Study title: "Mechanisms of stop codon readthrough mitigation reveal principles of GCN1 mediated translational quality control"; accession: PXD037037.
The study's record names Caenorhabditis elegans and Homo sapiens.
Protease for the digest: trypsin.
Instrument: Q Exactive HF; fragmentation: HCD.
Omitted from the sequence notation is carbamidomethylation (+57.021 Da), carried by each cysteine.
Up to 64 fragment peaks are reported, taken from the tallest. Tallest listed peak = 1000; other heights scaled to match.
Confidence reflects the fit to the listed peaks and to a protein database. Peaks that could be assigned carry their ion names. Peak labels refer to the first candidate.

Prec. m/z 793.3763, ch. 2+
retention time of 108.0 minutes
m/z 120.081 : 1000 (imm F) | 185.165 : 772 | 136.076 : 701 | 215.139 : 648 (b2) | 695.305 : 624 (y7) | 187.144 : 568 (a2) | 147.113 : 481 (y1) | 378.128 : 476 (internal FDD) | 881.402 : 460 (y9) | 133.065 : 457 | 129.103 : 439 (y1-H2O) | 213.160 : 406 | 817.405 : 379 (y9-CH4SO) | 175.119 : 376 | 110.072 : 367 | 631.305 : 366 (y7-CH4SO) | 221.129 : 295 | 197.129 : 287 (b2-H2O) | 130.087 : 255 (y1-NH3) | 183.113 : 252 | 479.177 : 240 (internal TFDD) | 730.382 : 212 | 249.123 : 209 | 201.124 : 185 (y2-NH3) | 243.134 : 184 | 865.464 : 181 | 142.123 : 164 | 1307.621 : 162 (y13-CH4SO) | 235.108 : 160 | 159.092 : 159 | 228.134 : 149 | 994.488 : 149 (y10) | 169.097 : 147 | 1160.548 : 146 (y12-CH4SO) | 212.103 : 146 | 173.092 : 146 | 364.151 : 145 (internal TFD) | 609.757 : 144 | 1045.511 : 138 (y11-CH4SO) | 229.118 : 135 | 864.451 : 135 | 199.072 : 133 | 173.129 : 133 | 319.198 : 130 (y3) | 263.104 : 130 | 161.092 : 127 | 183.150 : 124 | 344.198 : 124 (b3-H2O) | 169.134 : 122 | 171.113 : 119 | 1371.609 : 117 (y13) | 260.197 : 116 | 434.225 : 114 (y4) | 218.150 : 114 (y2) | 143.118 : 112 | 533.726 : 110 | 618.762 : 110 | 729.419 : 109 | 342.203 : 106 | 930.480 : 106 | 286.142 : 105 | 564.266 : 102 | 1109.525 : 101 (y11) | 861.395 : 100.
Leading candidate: ITFDDLSVGGM[Oxidation]DTAK
Match confidence: 99%
Modified residues: oxidation on M11
Formula: C67H108N16O26S
Precursor mass error: +2.5 ppm
Bond coverage: 9 of 14
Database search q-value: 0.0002
Protein: UDP-Glucose Glycoprotein glucosylTransferase (uggt-1, Q9GPA0)
Observed mass: 1584.738 Da
Residues the ladder does not order: I1-T2, F3-D4, S7-V8, G9-M11